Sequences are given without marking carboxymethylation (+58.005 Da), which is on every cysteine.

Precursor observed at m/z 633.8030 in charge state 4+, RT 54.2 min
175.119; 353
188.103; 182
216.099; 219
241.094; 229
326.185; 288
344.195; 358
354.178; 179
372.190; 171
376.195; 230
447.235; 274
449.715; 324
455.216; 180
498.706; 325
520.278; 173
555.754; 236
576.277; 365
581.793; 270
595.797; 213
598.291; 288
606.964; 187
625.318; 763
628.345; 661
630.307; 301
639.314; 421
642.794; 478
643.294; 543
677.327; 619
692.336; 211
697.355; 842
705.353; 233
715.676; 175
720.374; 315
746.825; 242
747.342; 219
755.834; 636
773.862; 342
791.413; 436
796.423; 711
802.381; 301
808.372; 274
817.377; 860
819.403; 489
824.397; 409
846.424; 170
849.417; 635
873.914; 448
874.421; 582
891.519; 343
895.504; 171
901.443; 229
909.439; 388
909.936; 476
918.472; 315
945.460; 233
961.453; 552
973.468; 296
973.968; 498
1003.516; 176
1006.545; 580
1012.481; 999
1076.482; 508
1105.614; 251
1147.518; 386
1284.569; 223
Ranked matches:
- GGSGLNTGAALSYVHAN[Deamidated]HFTEAGGSR (0.98)
Calculated monoisotopic mass: 2531.1789 Da
Precursor error: +1.6 ppm
Matched intensity: 44%
Cleavages seen: 18 of 25
Order taken from the database: G1-L5, N6-T7, G23-S25
Ions assigned:
m/z 175.119: y1
m/z 376.195: y4
m/z 447.235: y5
m/z 576.277: y6
m/z 677.327: y7
m/z 824.397: y8
m/z 961.453: y9
m/z 1076.482: y10
m/z 1147.518: y11
m/z 1284.569: y12
m/z 642.794: y12++
m/z 692.336: y13++
m/z 773.862: y14++
m/z 817.377: y15++
m/z 873.914: y16++
m/z 909.439: y17++
m/z 630.307: y18+++
m/z 973.468: y19++
m/z 372.190: b5
m/z 808.372: y15-H2O++
m/z 241.094: b4-H2O
m/z 354.178: b5-H2O
m/z 344.195: a5
m/z 643.294: y12++ M+1
m/z 874.421: y16++ M+1
m/z 909.936: y17++ M+1
m/z 973.968: y19++ M+1

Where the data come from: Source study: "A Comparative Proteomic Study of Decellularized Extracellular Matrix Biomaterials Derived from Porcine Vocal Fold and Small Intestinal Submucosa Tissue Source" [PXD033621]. Origin (species): Sus scrofa. The sample: material: vocal fold; treatment: decellularized. enzyme=trypsin. Measured on Orbitrap Fusion.